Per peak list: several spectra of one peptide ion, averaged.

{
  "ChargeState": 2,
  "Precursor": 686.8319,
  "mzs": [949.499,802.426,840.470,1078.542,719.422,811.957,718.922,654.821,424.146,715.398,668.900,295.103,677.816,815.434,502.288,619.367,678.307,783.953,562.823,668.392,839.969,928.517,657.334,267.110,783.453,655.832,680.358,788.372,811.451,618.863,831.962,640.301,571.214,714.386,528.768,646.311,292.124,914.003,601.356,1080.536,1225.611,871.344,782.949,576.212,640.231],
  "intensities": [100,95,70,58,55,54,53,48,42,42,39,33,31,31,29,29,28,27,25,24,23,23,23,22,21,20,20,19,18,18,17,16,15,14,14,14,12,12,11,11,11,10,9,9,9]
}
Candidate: M[Oxidation]FEFSNVDVLR
Certainty: secure, 99%
Mods: oxidation on M1; Molecular formula: C61H93N15O19S; Monoisotopic mass: 1371.6493 Da; Intensity explained: 45%; Bond coverage: 7 of 10; Stretches of unproven order: D8-R11
Peaks accounted for: y4 (502.288); y5 (601.356); y6 (715.398); y7 (802.426); y8 (949.499); y9 (1078.542); y10 (1225.611); b2 (295.103); b3 (424.146); b4 (571.214); b7 (871.344); b5-H2O (640.231); a2 (267.110); prec-CH4SO++ (654.821); prec-H2O++ (677.816); prec-NH3++ (678.307)

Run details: The sample under study is from Zea mays. MS2 fragmentation method: CID.